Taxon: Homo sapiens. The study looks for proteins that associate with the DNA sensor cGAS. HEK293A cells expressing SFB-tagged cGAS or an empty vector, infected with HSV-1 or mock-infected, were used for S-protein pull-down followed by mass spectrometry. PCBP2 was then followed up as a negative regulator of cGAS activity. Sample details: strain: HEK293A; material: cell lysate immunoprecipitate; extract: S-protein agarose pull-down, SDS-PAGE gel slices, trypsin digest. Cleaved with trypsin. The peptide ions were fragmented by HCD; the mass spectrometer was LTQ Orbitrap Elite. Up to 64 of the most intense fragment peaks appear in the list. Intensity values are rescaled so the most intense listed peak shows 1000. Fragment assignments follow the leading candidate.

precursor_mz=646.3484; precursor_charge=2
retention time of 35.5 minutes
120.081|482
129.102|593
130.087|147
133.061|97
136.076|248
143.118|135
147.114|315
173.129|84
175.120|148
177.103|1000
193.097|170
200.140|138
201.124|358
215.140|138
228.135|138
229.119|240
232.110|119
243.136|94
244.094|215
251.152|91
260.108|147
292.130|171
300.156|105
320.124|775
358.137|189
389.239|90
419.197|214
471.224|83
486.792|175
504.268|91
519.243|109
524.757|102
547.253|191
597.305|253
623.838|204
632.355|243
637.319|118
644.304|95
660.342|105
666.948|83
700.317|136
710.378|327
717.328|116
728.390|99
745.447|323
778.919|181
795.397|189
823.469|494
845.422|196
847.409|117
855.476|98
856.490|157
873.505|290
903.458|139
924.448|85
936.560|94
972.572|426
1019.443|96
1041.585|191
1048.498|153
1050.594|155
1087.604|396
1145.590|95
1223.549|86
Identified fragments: 147.114: y1 | 389.239: y3 | 504.268: y4 | 632.355: y5 | 745.447: y6 | 873.505: y7 | 972.572: y8 | 486.792: y8²⁺ | 1087.604: y9 | 320.124: b2 | 419.197: b3 | 547.253: b4 | 660.342: b5 | 903.458: b7 | 1145.590: b9 | 129.102: y1-H2O | 130.087: y1-NH3 | 856.490: y7-NH3 | 177.103: a1 | 292.130: a2 | 200.140: int VQ-CO | 201.124: int DL-CO | 215.140: int LE-CO | 228.135: int VQ | 229.119: int DL | 243.136: int LE | 120.081: immonium F
Match: (cam)-FDVQLKDLEK
Confidence: 80%
Could also be: none
Neutral mass: 1290.682 Da